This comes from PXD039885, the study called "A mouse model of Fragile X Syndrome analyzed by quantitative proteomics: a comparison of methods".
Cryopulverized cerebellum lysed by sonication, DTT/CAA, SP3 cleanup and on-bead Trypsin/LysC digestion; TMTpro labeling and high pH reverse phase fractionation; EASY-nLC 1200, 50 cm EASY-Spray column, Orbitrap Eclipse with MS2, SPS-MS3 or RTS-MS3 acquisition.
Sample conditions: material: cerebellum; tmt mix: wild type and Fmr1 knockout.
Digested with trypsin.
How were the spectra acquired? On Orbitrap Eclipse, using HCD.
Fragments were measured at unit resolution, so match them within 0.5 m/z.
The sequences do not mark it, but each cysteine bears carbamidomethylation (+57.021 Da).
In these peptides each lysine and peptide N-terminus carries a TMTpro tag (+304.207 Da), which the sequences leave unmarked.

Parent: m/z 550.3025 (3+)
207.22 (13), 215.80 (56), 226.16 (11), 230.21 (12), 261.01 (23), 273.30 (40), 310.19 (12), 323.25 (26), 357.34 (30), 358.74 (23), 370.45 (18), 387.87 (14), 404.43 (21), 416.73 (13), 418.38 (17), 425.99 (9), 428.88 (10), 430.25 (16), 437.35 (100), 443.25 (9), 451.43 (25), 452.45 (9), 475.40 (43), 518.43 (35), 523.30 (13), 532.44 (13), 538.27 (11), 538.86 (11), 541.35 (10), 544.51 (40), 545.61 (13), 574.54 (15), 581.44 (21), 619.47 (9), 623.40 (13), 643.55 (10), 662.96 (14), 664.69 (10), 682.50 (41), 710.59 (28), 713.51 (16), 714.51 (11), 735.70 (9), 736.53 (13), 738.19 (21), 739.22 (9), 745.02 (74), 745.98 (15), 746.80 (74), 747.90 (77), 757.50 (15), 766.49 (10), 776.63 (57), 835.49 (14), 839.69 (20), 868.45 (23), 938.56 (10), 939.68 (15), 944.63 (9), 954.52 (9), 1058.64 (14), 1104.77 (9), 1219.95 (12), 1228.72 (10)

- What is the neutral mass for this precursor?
  1647.886 Da, found by subtracting 1.00728 from the m/z and multiplying the difference by 3.

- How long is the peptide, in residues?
  Peptide length = 12 residues.

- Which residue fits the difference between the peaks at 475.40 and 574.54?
  For a gap of 99.14, the match is valine (V), with residue mass 99.07.

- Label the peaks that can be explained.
  215.80: y3 2+; 273.30: y4 2+; 387.87: y6 2+; 404.43: b1; 430.25: y3; 437.35: y7 2+; 475.40: b2; 538.27: y9 2+; 544.51: p-H2O 3+; 574.54: b3; 623.40: y11 2+; 643.55: b4-H2O or y5-NH3; 738.19: b11 2+; 776.63: b5; 1104.77: b8

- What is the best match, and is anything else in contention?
  * VAVSDVNDDVRR	high

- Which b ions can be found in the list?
  b1, b2, b3, b5, b8 and b11.

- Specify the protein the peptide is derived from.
  26S proteasome non-ATPase regulatory subunit 1 (Psmd1, Q3TXS7), residues 605 to 616.

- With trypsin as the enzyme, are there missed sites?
  1; cleavage was missed after R11.